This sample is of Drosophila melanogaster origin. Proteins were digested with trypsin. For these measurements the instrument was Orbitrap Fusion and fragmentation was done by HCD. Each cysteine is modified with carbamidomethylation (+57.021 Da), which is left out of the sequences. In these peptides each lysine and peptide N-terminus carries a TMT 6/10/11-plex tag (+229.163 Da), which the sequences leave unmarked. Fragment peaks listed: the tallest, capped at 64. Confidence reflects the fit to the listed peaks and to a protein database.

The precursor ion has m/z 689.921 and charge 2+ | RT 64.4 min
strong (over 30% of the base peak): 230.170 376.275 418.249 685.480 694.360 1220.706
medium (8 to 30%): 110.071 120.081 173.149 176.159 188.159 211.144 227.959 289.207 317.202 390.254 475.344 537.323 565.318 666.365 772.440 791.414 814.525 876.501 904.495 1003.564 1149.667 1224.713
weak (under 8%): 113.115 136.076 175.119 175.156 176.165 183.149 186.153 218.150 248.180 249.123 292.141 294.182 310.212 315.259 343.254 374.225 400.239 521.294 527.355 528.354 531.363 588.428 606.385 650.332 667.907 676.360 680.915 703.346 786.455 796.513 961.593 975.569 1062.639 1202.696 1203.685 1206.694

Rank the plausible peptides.
STFEPLVK
Est. probability: 99%

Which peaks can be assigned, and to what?
immonium F 120.081, internal-PL-CO 183.149, internal-PL 211.144, whole tag 230.170, internal-TF 249.123, a1 289.207, internal-PLV 310.212, b1 317.202, y1 376.275, a2 390.254, b2-H2O 400.239, b2 418.249, y2 475.344, a3 537.323, b3 565.318, y3 588.428, a4 666.365, p-H2O++ 680.915, y4 685.480, b4 694.360, b5 791.414, y5-H2O 796.513, y5 814.525, a6 876.501, b6 904.495, y6 961.593, a7 975.569, b7 1003.564, y7 1062.639

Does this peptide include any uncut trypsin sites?
It has none.